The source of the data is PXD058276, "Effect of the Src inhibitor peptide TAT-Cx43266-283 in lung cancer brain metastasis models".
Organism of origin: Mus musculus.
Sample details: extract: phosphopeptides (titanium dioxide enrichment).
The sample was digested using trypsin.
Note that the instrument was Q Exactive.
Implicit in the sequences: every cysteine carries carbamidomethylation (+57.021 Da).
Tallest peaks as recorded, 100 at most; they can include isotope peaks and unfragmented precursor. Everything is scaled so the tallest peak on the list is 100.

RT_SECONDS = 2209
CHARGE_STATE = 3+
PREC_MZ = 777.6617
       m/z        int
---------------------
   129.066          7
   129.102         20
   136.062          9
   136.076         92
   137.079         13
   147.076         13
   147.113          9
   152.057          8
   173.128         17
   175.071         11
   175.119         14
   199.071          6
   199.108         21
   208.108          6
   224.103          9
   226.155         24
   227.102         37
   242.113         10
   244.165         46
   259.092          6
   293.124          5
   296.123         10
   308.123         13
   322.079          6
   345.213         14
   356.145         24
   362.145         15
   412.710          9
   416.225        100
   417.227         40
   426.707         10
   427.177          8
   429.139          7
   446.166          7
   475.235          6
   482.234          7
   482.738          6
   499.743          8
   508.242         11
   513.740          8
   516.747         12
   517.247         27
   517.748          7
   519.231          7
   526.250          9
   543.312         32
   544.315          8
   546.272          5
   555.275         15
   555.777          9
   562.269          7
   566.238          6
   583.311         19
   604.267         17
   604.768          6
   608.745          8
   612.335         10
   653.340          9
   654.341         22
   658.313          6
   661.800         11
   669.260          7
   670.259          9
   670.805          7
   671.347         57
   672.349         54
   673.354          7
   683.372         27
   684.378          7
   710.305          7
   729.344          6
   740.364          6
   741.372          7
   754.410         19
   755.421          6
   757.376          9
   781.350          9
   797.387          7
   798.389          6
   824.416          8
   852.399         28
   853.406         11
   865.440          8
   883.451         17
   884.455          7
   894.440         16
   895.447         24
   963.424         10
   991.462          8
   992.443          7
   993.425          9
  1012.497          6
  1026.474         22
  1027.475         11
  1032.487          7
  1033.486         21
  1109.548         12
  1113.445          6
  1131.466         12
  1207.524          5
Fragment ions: y1 +K (147.113), y2 +P (244.165), y3 +T (345.213), y5 +PT (543.312), y6 +S[Phospho] (710.305), y7 +A (781.350), y11 (1207.524), y11²⁺ (604.267), b2 +SS (175.071), b6 (658.313), b7 +V (757.376), y1-H2O (129.102), y2-H2O (226.155), y6-H3PO4 (612.335), y7-H3PO4 (683.372), y8-H3PO4 (754.410), y9-H3PO4 (883.451), y9-H2O (963.424), y10-H3PO4 (1012.497), y11-H3PO4 (1109.548), y11-H3PO4²⁺ (555.275), b10-H3PO4 (1026.474), b10-H3PO4²⁺ (513.740), b11-H3PO4²⁺ (562.269), a2 (147.076), internal-EPE (356.145), internal-PKEEV (583.311), internal-PKEEVA (654.341), y5 13C (544.315), y11-H3PO4²⁺ 13C (555.777), y11²⁺ 13C (604.768), y7-H3PO4 13C (684.378), y8-H3PO4 13C (755.421), y9-H3PO4 13C (884.455), b10-H3PO4 13C (1027.475)
First choice: SSPKEEVAS[Phospho]EPEEAAS[Phospho]PTTPK
Assignment confidence: 98%
PTMs: phosphorylation on S9 and phosphorylation on S16
Precursor mass error: +1.2 ppm
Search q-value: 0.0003
Protein: Nucleolar protein 56 (Nop56, Q9D6Z1)
Species: Mus musculus
Residues whose order the peaks leave open: P3-E6, A8-E10, P11-A14, P17-T18